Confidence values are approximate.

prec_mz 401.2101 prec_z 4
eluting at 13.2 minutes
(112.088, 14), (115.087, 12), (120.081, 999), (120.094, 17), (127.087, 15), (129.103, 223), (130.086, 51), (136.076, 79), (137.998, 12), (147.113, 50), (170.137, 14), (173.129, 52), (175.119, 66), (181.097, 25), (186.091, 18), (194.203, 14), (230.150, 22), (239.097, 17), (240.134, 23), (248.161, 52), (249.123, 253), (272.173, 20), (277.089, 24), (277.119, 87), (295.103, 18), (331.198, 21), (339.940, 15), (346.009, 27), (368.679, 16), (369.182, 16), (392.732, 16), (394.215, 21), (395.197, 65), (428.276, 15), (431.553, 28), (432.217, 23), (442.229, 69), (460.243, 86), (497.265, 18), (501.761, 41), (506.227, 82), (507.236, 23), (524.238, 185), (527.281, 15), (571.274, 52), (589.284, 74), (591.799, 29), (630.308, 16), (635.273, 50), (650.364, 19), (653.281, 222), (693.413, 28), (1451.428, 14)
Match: KYQEGPDAERRPR
P(correct): 0.90
Mods: none
Elemental formula: C67H108N24O22
Calculated monoisotopic mass: 1600.8070 Da
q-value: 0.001
Source protein: G-protein-signaling modulator 1 (GPSM1, Q86YR5)
Neutral mass: 1600.811 Da
Residues whose order the peaks leave open: K1-Q3, G5-D7, A8-R10
Peak assignments:
136.076  immonium Y
175.119  y1
591.799  y10^2
272.173  y2
392.732  y6^2
527.281  y9^2
428.276  y3
112.088  immonium R-NH3

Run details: Sample organism: Homo sapiens. Conditions of this sample: strain: HEK293; material: cultured cells; genotype: expressing SELENON R189* nonsense variant (FLAG-tagged); treatment: sodium selenite; dose: 1 µM; extract: FLAG immunoprecipitation, gel-separated. The protein sample was treated with trypsin for digestion. These are HCD spectra acquired on Q Exactive.